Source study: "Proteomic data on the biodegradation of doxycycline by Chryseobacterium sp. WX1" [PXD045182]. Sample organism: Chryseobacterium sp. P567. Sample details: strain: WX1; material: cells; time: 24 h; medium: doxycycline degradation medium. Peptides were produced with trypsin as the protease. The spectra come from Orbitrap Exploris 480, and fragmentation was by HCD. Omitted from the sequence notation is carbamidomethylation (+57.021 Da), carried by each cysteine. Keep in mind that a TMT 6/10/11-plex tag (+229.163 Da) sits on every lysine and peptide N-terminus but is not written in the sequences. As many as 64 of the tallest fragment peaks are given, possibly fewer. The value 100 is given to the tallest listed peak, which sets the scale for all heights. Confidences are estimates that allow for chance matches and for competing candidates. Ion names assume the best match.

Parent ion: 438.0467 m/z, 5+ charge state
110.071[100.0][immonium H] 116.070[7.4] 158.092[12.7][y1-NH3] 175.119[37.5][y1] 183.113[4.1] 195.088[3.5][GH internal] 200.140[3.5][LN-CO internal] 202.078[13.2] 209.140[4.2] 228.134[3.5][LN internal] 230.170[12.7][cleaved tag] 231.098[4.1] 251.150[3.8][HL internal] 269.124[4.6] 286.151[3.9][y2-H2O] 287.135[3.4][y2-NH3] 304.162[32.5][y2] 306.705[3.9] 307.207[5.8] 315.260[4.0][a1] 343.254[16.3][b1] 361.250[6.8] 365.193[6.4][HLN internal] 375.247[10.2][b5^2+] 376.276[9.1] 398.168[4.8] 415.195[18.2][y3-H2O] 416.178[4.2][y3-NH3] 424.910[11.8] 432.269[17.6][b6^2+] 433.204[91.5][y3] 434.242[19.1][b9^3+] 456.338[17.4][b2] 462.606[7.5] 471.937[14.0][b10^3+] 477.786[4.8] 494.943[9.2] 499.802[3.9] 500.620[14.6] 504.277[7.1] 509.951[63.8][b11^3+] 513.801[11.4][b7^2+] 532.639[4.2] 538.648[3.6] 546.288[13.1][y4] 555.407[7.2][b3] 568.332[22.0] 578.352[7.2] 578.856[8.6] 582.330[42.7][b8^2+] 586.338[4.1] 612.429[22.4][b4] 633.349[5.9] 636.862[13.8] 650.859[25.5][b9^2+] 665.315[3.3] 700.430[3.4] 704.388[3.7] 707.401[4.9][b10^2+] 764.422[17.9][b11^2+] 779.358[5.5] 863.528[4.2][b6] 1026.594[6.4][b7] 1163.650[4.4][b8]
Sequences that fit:
  LIVGHNYHHLNIIEER (prob. 0.99)
PTMs: only the fixed ones; Monoisotopic mass: 2185.1959 Da; Intensity explained: 76%; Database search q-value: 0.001; Neutral mass: 2185.197 Da; Residues whose order the peaks leave open: none